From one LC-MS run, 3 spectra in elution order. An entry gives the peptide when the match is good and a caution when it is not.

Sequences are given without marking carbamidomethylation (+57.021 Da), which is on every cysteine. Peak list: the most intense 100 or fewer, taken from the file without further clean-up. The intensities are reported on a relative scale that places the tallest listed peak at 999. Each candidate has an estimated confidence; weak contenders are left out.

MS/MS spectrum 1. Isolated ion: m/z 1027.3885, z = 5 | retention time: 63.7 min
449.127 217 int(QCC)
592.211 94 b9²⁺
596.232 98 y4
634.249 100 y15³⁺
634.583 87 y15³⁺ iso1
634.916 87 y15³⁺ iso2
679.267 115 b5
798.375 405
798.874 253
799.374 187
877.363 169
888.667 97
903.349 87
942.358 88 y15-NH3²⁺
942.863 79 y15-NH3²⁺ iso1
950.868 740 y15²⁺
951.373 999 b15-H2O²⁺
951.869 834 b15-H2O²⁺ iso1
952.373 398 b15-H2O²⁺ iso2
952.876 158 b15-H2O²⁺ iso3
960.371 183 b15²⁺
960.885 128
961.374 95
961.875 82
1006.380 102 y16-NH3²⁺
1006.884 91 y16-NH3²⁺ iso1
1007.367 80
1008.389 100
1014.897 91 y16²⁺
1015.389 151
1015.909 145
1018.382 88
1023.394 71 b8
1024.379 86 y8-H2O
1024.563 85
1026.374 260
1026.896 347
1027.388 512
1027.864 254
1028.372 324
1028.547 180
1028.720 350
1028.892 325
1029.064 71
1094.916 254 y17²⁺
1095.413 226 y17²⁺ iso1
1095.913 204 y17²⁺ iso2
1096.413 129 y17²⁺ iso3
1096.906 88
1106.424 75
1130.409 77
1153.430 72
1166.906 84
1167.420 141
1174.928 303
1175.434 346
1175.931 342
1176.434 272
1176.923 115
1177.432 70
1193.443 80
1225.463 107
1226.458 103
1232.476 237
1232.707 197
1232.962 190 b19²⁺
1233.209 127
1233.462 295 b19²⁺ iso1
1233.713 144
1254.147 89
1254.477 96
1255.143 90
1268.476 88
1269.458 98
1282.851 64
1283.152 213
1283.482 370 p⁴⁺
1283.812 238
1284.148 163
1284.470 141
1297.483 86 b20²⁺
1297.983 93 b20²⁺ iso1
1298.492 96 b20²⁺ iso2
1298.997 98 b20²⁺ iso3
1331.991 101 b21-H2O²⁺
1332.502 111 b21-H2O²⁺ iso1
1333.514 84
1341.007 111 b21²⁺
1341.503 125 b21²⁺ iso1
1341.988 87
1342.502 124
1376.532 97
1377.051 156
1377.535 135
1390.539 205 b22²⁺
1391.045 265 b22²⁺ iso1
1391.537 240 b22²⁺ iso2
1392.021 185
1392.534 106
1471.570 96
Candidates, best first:
1. TTCCRPSCCVSSCFRPQCCQ[Deamidated]SVYCQPTCCRPSCGQTTCCR with an M+2 precursor | more likely than not, 70%
2. TTCCRPSCCVSSCFRPQCCQSVYCQPTCCRPSCGQTTCCR with an M+3 precursor | less likely, 20%

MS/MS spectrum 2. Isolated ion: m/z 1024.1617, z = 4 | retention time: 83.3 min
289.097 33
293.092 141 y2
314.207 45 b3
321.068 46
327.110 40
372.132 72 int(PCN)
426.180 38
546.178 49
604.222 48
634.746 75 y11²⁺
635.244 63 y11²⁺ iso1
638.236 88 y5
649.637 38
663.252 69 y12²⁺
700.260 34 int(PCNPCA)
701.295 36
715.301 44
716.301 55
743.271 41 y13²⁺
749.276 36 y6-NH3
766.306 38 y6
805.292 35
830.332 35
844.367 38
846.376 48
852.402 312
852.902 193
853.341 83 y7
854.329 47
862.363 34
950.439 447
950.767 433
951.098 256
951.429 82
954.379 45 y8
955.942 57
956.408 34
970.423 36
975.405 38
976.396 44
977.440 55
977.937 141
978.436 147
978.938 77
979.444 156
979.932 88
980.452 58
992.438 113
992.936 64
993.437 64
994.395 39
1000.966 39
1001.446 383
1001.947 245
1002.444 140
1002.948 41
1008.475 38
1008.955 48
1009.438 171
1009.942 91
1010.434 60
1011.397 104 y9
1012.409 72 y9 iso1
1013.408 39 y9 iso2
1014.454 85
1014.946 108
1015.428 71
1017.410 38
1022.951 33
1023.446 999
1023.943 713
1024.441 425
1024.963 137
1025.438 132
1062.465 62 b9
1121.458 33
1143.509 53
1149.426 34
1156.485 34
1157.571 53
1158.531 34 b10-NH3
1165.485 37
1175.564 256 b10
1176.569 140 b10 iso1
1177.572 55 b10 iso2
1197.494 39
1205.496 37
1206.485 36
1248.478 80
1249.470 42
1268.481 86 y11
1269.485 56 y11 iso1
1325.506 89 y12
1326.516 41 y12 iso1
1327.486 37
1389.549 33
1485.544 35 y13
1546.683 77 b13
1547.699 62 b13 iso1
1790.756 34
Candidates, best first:
1. SLLESEDCKLPCNPCATTN[Deamidated]ASGNSCGPCGTSQKGCCN with an M+1 precursor | about even, 45%
2. SLLESEDCKLPCNPCATTNASGN[Deamidated]SCGPCGTSQKGCCN with an M+1 precursor | about even, 40%

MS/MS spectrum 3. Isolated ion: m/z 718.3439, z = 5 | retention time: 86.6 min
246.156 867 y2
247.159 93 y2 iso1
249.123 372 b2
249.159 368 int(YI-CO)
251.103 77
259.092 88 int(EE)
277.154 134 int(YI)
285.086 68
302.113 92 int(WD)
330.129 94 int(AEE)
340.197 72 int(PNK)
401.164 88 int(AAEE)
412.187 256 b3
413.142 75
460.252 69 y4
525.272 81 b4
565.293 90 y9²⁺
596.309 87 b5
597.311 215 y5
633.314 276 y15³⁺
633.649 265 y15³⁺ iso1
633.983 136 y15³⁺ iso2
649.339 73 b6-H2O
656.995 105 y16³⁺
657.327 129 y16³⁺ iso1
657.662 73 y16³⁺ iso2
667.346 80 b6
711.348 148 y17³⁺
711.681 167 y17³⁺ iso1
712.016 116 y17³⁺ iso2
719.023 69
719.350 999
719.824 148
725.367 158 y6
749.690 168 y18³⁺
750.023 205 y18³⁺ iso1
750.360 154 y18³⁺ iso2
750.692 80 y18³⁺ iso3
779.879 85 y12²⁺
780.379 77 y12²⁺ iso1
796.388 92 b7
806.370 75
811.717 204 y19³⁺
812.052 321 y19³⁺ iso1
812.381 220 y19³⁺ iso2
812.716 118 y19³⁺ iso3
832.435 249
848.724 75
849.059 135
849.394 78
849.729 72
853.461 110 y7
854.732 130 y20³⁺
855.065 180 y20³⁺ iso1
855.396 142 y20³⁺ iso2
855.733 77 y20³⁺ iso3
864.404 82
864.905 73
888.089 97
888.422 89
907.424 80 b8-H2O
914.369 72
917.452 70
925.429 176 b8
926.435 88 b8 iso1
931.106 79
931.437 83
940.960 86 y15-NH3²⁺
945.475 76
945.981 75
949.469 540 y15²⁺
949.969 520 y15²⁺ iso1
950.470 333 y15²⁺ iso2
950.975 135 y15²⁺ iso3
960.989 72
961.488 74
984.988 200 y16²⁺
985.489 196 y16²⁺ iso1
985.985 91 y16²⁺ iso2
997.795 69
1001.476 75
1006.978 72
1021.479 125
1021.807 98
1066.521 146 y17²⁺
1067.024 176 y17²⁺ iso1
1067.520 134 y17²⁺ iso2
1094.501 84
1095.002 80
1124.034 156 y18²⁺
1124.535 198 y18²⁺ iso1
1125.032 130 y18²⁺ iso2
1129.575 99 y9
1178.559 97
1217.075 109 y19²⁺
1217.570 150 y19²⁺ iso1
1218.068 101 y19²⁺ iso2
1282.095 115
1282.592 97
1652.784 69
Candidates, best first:
1. TFYIAAEEVEWDYAPNKNWEFEKQHVDAR with an M+2 precursor | almost certain, 99%

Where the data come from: The biological material was derived from Homo sapiens. enzyme=trypsin. Instrument used: Q Exactive. Fragmentation used: HCD.